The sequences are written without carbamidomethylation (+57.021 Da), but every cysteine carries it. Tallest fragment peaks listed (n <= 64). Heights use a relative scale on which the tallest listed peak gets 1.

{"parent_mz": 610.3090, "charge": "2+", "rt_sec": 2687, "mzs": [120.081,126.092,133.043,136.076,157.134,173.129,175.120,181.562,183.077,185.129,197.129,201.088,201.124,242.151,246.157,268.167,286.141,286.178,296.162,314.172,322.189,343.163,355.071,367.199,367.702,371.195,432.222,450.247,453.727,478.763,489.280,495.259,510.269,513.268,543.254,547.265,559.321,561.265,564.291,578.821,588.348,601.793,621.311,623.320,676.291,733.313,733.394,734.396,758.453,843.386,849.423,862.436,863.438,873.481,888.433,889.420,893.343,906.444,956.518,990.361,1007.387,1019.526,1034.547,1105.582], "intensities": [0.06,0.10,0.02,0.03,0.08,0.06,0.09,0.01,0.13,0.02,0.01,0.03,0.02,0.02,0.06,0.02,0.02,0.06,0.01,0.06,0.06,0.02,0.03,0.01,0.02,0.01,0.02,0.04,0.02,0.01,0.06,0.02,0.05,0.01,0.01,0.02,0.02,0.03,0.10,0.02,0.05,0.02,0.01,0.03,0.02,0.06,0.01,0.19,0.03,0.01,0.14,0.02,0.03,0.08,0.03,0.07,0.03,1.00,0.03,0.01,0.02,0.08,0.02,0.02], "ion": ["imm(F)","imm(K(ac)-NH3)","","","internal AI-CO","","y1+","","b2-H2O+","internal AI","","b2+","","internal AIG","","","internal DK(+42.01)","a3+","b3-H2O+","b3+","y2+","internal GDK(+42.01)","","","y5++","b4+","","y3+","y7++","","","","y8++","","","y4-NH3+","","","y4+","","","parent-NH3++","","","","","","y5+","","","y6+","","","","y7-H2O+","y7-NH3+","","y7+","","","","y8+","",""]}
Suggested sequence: (+42.01)-SAIGDK(+42.01)NQFR
Reliability: firm, 99%
Calculated mass: 1218.5993 Da | Error: +3.4 ppm | Matched intensity: 72% | Backbone bonds with an ion: 8 of 9 | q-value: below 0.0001 | Order taken from the database: S1-A2

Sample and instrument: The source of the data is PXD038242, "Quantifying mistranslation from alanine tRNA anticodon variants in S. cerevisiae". Source species: Saccharomyces cerevisiae. The sample: material: cells; medium: medium lacking leucine and uracil. Digestion: trypsin. Acquisition details: instrument Orbitrap Eclipse, fragmentation HCD.